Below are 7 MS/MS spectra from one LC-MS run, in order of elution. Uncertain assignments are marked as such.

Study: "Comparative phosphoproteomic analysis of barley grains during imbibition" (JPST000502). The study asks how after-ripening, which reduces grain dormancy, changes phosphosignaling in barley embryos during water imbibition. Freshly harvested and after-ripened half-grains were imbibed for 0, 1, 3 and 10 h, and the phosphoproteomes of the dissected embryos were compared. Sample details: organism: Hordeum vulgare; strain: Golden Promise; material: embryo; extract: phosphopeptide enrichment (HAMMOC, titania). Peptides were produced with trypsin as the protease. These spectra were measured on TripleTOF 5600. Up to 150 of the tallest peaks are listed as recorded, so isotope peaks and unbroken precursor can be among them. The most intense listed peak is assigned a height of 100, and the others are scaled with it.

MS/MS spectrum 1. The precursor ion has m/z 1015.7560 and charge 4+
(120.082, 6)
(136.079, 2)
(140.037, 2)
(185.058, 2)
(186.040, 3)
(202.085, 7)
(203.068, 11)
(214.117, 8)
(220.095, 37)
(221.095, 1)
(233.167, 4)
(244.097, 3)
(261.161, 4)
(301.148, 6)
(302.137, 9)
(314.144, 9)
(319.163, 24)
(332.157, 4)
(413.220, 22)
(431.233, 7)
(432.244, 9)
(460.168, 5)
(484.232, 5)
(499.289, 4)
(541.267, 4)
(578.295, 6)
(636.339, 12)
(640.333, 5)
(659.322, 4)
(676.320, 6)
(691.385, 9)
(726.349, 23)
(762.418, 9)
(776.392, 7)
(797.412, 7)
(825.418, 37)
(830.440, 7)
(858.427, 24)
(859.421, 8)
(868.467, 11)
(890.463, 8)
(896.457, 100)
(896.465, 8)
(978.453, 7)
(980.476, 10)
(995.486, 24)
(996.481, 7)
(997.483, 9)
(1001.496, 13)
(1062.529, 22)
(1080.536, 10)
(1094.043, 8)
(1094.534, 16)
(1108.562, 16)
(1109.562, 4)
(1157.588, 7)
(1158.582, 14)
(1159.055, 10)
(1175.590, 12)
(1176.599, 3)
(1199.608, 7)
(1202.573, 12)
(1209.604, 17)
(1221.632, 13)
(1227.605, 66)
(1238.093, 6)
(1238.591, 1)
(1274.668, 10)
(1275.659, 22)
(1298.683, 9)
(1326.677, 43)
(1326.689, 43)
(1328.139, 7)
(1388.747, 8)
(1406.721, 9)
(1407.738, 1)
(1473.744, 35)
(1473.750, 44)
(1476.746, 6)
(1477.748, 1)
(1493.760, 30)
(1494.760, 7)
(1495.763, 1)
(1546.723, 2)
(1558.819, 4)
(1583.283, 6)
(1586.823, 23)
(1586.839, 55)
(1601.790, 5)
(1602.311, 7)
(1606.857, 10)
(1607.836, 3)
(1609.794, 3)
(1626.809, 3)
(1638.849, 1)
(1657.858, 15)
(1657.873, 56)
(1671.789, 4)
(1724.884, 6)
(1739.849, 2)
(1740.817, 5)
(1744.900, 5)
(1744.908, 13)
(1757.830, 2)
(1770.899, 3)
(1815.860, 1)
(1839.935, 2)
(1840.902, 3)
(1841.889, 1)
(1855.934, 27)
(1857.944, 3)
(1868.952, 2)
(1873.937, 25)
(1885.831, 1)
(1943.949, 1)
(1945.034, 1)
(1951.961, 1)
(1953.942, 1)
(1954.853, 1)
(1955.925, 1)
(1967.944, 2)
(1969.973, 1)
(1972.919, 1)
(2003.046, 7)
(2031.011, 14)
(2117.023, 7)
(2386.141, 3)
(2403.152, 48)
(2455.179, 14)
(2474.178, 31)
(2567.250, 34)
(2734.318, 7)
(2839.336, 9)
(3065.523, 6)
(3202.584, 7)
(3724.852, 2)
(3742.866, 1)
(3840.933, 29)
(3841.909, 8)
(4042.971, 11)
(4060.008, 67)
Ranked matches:
* RAGQPSEVAPSFVFLASEQDSSYISGQILHPNGGTIVNS (confidence 99%)
Precursor mass error: -0.6 ppm; Matched intensity: 70%; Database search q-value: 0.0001
Annotated peaks: y2 = 220.095; y3 = 319.163; y4 = 432.244; y9 = 858.427; y10 = 995.486; y11 = 1108.562; y12 = 1221.632; y14 = 1406.721; y15 = 1493.760; y16 = 1606.857; y19 = 1943.949; y21++ = 1094.043; y23 = 2403.152; y24 = 2474.178; y26 = 2734.318; b4 = 413.220; b7 = 726.349; b8 = 825.418; b9 = 896.457; b11 = 1080.536; b12 = 1227.605; b13 = 1326.677; b14 = 1473.750; b15 = 1586.839; b16 = 1657.873; b17 = 1744.900; b18 = 1873.937; b19++ = 1001.496; b20 = 2117.023; b24 = 2567.250; b27 = 2839.336; b28++ = 1476.746; b29 = 3065.523; b30 = 3202.584; b30++ = 1601.790; b33+++ = 1157.588; b37 = 3840.933; y2-H2O = 202.085; y2-NH3 = 203.068; y3-H2O = 301.148; y3-NH3 = 302.137; y10-NH3 = 978.453; y14-H2O = 1388.747; y18-NH3 = 1839.935; y23-NH3 = 2386.141; y31-NH3++ = 1609.794; y35-NH3++ = 1815.860; b11-H2O = 1062.529; b12-H2O = 1209.604; b18-H2O = 1855.934; b36-NH3 = 3724.852; a9 = 868.467; a12 = 1199.608; a13 = 1298.683; prec = 4060.008; int. VN = 214.117; int. FL = 261.161; int. PSF = 332.157; int. SEQD = 460.168; int. PSFVF = 578.295; int. PSFVFL = 691.385; immonium F = 120.082; y10 iso1 = 996.481; y11 iso1 = 1109.562; y15 iso1 = 1494.760; y15 iso2 = 1495.763; b37 iso1 = 3841.909

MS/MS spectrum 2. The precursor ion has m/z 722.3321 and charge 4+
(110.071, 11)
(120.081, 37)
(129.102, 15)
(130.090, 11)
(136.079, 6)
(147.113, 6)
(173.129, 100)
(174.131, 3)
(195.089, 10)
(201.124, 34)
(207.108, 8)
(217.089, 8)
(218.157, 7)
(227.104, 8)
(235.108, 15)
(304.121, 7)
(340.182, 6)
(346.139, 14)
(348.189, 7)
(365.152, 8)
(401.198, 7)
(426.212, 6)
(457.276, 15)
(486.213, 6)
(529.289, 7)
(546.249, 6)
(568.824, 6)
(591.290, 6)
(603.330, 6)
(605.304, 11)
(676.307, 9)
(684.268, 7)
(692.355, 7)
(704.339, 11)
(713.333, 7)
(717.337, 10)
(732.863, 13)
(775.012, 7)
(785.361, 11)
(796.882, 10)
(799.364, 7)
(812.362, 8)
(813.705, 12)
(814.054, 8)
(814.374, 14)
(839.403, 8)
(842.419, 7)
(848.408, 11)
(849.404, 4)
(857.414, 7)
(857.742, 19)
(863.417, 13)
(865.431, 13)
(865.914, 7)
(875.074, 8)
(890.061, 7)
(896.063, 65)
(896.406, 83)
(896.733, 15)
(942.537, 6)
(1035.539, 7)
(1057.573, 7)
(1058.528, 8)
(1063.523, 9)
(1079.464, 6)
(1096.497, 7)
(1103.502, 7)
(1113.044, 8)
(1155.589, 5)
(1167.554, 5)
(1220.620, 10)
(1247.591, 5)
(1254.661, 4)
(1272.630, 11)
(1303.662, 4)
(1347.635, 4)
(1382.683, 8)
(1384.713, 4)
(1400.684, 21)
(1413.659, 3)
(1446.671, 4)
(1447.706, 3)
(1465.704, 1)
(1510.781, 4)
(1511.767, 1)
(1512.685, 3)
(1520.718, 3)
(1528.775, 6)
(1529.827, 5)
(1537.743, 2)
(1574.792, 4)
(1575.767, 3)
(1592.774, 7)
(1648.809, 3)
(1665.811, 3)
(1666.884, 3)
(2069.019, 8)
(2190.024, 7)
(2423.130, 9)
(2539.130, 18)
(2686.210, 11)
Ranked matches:
* TVFSESS[Phospho]PELHGAPM[Oxidation]YDSERIPAAAK (confidence 65%)
* TVFSES[Phospho]SPELHGAPM[Oxidation]YDSERIPAAAK (confidence 20%)
* TVFS[Phospho]ESSPELHGAPM[Oxidation]YDSERIPAAAK (confidence 5%)
Localization is not certain.
Annotated peaks under the best match: y1 = 147.113; y5 = 457.276; y9 = 942.537; y10 = 1057.573; y10++ = 529.289; y11 = 1220.620; y13++ = 732.863; y15 = 1592.774; y15++ = 796.882; y16++ = 865.431; y19 = 2069.019; y21+++ = 775.012; y23 = 2539.130; y24 = 2686.210; y24+++ = 896.063; b2 = 201.124; b3 = 348.189; y1-H2O = 129.102; y12-CH4SO = 1303.662; y13-NH3 = 1447.706; y15-CH4SO = 1528.775; y15-H2O = 1574.792; y15-NH3 = 1575.767; y21-H3PO4++ = 1113.044; b5-H2O = 546.249; a2 = 173.129; int. HG = 195.089; int. PE = 227.104; int. FS = 235.108; int. PELHGA = 605.304; immonium H = 110.071; immonium F = 120.081; a2 iso1 = 174.131; y24+++ iso1 = 896.406; y24+++ iso2 = 896.733

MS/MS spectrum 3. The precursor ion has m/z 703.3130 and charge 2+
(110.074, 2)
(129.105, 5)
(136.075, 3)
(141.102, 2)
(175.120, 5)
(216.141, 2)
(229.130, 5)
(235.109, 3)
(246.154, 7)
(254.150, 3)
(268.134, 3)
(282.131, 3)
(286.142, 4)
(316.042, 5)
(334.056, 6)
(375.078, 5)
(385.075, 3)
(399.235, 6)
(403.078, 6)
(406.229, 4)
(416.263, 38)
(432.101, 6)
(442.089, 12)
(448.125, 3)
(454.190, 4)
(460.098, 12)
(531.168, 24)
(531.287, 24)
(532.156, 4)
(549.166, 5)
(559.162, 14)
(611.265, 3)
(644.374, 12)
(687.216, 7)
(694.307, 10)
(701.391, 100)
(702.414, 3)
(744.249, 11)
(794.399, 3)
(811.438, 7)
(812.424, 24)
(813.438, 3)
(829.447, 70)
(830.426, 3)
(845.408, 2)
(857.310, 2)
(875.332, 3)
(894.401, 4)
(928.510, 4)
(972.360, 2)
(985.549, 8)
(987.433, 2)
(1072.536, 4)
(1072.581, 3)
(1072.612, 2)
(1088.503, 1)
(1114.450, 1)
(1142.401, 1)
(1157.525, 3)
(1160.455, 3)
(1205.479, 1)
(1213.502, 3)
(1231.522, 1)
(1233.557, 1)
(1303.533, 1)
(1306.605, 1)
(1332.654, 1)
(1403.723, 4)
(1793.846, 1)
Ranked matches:
* VT[Phospho]SGS[Phospho]IGLVADAR (confidence 30%)
* VT[Phospho]S[Phospho]GSIGLVADAR (confidence 30%)
* VTS[Phospho]GS[Phospho]IGLVADAR (confidence 25%)
Localization is not certain.
Annotated peaks under the best match: y1 = 175.120; y2 = 246.154; y5 = 531.287; y6 = 644.374; y7 = 701.391; b8 = 875.332; b11 = 1160.455; b12 = 1231.522; y2-NH3 = 229.130; y8-NH3++ = 399.235; b6-H2O = 687.216; b7-H2O = 744.249; b8-H2O = 857.310; b12-H2O = 1213.502; prec-H2O++ = 694.307; int. VAD = 286.142

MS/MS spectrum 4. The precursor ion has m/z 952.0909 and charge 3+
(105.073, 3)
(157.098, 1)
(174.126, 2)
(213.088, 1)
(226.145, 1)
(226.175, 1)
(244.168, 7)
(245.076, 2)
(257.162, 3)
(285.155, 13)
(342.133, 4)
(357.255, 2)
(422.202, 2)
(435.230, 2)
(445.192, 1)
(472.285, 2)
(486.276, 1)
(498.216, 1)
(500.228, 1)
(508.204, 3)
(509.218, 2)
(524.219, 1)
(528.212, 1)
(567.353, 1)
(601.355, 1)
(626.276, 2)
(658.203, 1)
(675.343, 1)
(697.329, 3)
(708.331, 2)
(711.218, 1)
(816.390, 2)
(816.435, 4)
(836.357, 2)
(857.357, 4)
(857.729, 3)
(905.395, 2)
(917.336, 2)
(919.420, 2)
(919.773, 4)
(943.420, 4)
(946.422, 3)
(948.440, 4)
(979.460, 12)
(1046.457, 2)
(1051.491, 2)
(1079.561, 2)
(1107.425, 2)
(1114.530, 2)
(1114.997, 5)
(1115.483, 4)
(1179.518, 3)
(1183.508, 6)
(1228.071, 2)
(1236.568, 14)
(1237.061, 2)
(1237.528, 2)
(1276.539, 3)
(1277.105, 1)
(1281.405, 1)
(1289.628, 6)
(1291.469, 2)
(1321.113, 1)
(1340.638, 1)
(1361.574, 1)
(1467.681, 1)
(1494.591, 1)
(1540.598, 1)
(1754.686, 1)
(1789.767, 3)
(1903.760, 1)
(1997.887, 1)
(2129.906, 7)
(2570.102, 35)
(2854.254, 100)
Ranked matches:
* VGQPDEVSFSGASHS[Phospho]PNVYSQEDLPK (confidence 55%)
* VGQPDEVSFSGAS[Phospho]HSPNVYSQEDLPK (confidence 15%)
* VGQPDEVSFS[Phospho]GASHSPNVYSQEDLPK (confidence 10%)
* VGQPDEVS[Phospho]FSGASHSPNVYSQEDLPK (confidence 10%)
Localization is not certain.
Annotated peaks under the best match: y2 = 244.168; y3 = 357.255; y4 = 472.285; y8 = 979.460; y11 = 1289.628; y19 = 2129.906; y20++ = 1114.997; y21++ = 1179.518; y23 = 2570.102; b2 = 157.098; b3 = 285.155; b6 = 626.276; b10 = 1046.457; y23-H3PO4++ = 1236.568; y23-H2O++ = 1276.539; b7-NH3 = 708.331; a3 = 257.162; prec-H3PO4+++ = 919.420; prec-NH3+++ = 946.422; prec = 2854.254; int. YSQE = 508.204; y23-H3PO4++ iso1 = 1237.061

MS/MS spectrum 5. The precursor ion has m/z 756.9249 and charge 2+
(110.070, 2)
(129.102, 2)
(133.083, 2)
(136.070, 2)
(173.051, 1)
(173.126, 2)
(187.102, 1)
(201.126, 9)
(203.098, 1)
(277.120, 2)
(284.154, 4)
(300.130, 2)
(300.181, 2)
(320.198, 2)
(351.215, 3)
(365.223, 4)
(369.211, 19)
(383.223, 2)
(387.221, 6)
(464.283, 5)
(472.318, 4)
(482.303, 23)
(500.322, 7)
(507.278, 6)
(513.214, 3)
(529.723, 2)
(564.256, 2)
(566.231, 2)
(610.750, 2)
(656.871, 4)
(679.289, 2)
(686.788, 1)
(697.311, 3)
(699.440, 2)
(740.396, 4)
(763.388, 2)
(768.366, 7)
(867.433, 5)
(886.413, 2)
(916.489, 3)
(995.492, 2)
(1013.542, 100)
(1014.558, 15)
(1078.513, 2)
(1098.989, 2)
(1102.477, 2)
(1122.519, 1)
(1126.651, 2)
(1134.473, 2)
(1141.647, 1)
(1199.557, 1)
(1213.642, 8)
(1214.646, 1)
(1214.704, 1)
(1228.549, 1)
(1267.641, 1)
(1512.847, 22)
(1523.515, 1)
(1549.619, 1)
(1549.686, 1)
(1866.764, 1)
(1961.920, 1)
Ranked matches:
* TVVSIPC[Carbamidomethyl]GPTALAVK (confidence 90%)
Precursor mass error: -1.9 ppm; Matched intensity: 64%; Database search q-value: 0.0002
Annotated peaks: y7 = 699.440; y9 = 916.489; y10 = 1013.542; y10++ = 507.278; y11 = 1126.651; y12 = 1213.642; y13++ = 656.871; b2 = 201.126; b4 = 387.221; y1-H2O = 129.102; b4-H2O = 369.211; b5-H2O = 482.303; a2 = 173.126; prec = 1512.847; int. PC[Carbamidomethyl]GPT = 513.214; y12 iso1 = 1214.646

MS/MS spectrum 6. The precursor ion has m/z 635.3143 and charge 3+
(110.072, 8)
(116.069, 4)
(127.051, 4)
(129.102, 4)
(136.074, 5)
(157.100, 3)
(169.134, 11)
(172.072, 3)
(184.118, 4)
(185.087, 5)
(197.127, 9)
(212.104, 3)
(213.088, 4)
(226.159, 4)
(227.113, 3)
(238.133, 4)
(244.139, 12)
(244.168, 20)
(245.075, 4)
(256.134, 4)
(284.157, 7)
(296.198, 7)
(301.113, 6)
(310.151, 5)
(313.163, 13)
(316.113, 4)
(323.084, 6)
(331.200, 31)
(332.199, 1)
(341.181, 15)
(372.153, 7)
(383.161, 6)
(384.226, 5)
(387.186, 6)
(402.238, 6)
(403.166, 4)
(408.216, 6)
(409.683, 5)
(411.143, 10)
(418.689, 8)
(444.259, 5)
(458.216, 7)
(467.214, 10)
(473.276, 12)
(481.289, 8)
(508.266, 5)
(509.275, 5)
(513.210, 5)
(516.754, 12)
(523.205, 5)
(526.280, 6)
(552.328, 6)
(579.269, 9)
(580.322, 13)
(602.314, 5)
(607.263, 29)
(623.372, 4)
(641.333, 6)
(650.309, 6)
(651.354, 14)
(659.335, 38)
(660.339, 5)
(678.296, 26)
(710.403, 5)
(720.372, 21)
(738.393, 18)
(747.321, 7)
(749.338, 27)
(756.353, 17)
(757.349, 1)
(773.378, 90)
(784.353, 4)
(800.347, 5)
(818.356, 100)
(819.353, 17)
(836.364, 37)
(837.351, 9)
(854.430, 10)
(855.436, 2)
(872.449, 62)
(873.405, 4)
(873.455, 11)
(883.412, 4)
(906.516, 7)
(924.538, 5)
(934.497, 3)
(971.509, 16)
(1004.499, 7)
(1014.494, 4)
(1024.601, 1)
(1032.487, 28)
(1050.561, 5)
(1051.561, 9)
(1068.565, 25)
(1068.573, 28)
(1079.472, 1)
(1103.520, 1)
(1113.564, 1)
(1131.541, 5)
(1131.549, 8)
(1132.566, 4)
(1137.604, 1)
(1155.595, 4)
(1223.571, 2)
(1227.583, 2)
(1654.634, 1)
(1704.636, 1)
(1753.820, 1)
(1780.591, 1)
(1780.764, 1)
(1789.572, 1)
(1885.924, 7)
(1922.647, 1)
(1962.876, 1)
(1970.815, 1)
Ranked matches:
* SRS[Phospho]PVAASPVVNGEAASPK (confidence 98%)
Precursor mass error: +0.5 ppm; Matched intensity: 76%; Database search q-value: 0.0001
Annotated peaks: y2 = 244.168; y3 = 331.200; y4 = 402.238; y5 = 473.276; y6 = 602.314; y7 = 659.335; y8 = 773.378; y8++ = 387.186; y9 = 872.449; y10 = 971.509; y11 = 1068.565; y12 = 1155.595; b2 = 244.139; b3 = 411.143; b5 = 607.263; b6 = 678.296; b7 = 749.338; b8 = 836.364; b8++ = 418.689; b9++ = 467.214; b10 = 1032.487; b10++ = 516.754; b11 = 1131.549; y1-H2O = 129.102; y3-H2O++ = 157.100; y4-H2O = 384.226; y7-H2O = 641.333; y8-NH3 = 756.353; y9-H2O = 854.430; y11-H2O = 1050.561; y11-NH3 = 1051.561; y11-NH3++ = 526.280; y12-H2O = 1137.604; b2-NH3 = 227.113; b3-H3PO4 = 313.163; b5-H3PO4 = 509.275; b6-H3PO4 = 580.322; b7-H3PO4 = 651.354; b8-H3PO4 = 738.393; b8-H2O = 818.356; b8-H2O++ = 409.683; b9-H2O++ = 458.216; b10-H3PO4 = 934.497; b10-H2O = 1014.494; b11-H2O = 1113.564; b12-H2O = 1227.583; a5 = 579.269; a10 = 1004.499; int. PV-CO = 169.134; int. NG = 172.072; int. PV = 197.127; int. PVV = 296.198; int. NGE = 301.113; int. NGEA = 372.153; y7 iso1 = 660.339; b8-H2O iso1 = 819.353; y9-H2O iso1 = 855.436; y9 iso1 = 873.455

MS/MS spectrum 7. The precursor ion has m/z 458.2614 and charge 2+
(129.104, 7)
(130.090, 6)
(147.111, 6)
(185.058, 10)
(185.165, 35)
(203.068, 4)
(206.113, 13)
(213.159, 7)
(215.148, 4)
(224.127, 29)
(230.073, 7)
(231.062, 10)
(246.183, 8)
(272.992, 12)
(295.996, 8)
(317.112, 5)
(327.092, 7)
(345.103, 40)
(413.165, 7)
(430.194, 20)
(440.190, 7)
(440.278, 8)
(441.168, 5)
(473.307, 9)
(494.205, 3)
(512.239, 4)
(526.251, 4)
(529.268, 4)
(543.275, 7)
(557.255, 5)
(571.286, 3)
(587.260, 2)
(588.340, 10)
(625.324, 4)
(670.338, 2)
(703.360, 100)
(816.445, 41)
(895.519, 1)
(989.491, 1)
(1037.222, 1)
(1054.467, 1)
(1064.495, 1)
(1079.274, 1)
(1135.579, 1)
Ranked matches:
* VIDDNLVK (confidence 99%)
Precursor mass error: +1.0 ppm; Matched intensity: 58%; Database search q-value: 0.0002
Annotated peaks: y1 = 147.111; y2 = 246.183; y4 = 473.307; y6 = 703.360; y7 = 816.445; b2 = 213.159; b5 = 557.255; b6 = 670.338; y1-H2O = 129.104; a2 = 185.165; int. DD-CO = 203.068; int. DD = 231.062; int. DDN = 345.103